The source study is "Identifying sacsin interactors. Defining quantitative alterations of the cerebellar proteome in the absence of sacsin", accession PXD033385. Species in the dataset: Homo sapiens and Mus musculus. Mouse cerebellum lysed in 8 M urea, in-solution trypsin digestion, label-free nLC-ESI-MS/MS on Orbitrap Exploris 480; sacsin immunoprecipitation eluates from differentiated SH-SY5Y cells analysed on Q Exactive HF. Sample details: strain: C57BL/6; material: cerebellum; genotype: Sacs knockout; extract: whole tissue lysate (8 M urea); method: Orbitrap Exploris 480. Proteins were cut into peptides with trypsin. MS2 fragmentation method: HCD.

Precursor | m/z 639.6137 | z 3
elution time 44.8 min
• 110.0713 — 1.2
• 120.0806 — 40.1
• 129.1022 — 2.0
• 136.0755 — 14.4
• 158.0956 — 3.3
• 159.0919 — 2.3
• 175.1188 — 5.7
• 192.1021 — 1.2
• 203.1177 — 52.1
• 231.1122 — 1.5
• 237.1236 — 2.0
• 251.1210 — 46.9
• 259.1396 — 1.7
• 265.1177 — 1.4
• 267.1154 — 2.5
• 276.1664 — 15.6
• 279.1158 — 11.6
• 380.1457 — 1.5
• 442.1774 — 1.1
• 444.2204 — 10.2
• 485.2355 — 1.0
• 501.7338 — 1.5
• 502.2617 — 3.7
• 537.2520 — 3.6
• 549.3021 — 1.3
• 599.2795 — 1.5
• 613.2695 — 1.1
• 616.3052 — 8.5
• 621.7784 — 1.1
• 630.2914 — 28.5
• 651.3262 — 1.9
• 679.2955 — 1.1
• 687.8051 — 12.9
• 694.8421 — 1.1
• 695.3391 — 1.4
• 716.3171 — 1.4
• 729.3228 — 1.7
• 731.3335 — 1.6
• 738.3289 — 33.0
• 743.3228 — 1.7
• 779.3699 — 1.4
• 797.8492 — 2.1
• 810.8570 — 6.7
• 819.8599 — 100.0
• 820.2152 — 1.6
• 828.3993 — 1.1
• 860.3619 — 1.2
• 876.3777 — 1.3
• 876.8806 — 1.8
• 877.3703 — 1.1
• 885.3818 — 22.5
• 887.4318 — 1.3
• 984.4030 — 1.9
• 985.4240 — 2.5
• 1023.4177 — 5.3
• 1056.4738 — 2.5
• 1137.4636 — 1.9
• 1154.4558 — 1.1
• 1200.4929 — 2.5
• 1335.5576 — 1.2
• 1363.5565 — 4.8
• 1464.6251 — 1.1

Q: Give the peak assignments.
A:
* 120.0806 = imm F
* 136.0755 = imm Y
* 159.0919 = imm W
* 175.1188 = y1
* 237.1236 = int(YT-CO)
* 251.1210 = a2
* 259.1396 = y2-NH3
* 265.1177 = int(YT)
* 276.1664 = y2
* 279.1158 = b2
* 380.1457 = int(YTD)
* 442.1774 = b3
* 444.2204 = y7++
* 485.2355 = y4-NH3
* 501.7338 = y8++
* 502.2617 = y4
* 537.2520 = y9++
* 599.2795 = y5-NH3
* 616.3052 = y5
* 621.7784 = y10-NH3++
* 630.2914 = y10++
* 679.2955 = y11-NH3++
* 687.8051 = y11++
* 729.3228 = y12-H2O++
* 731.3335 = y6
* 738.3289 = y12++
* 810.8570 = y13-H2O++
* 819.8599 = y13++
* 876.3777 = y14-H2O++
* 876.8806 = y14-H2O++ iso1
* 885.3818 = y14++
* 887.4318 = y7
* 985.4240 = y8-NH3
* 1056.4738 = y9-NH3

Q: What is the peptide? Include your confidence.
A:
1. FMYTDWADRDNPETR (confidence 0.99)

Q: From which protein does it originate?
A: Neuroligin-3 (NLGN3, Q9NZ94, Homo sapiens), residues 456 to 470 (other genes whose proteins hold it: 2).